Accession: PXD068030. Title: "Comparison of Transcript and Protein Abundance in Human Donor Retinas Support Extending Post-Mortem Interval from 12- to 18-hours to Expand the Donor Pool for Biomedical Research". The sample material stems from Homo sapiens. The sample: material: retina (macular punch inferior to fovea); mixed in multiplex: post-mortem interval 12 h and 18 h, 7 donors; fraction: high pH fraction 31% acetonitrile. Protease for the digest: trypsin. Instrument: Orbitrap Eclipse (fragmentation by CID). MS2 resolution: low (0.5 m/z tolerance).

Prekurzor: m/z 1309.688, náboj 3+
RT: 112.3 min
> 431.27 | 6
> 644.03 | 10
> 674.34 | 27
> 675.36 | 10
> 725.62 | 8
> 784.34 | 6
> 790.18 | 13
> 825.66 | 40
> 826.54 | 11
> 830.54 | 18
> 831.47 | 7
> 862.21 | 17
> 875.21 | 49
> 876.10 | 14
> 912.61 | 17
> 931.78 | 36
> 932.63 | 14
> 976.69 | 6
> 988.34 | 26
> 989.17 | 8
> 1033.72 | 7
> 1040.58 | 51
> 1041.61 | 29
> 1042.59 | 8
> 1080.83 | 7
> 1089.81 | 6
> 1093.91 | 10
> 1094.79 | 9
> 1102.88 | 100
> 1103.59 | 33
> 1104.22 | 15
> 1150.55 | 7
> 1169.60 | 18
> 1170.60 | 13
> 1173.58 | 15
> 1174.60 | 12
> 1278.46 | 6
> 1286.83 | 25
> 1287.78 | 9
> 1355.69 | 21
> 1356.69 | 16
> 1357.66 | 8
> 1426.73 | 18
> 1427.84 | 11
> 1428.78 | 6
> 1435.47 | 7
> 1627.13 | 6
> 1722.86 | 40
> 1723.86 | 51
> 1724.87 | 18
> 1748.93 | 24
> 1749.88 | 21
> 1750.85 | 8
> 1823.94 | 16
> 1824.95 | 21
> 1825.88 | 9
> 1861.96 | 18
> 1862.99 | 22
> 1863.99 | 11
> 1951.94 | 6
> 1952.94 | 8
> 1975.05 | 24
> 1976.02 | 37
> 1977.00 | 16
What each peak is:
431.27 y5
674.34 y8 +GSV
830.54 y10 +GV
1040.58 y12 +PL
1169.60 y13 +E
1355.69 y15 +GE
1426.73 y16 +A
1722.86 y19 +PAQ
862.21 y19²⁺
1823.94 y20 +T
912.61 y20²⁺
1951.94 y21 +Q
976.69 y21²⁺
1089.81 y23²⁺ +LL
1173.58 b8
644.03 b9²⁺ +I
725.62 b10²⁺ +Y
825.66 b12²⁺ +EA
1748.93 b13 +V
875.21 b13²⁺
1861.96 b14 +L
931.78 b14²⁺
1975.05 b15 +L
1102.88 b17²⁺ +QT
1627.13 b28²⁺
675.36 y8 isotope
831.47 y10 isotope
1041.61 y12 isotope
1170.60 y13 isotope
1356.69 y15 isotope
1427.84 y16 isotope
1723.86 y19 isotope
1749.88 b13 isotope
1824.95 y20 isotope
1862.99 b14 isotope
1952.94 y21 isotope
First choice: (+304.21)-GLDYYTGVIYEAVLLQTPAQAGEEPLGVGSVAAGGR with an M+1 precursor - probable
Elemental formula: C170[13C]7H278N42[15N]2O56
Protein: Histidine--tRNA ligase, cytoplasmic (HARS1, P12081)
Taxon: Homo sapiens
Measured neutral mass: 3926.042 Da (M+1 peak)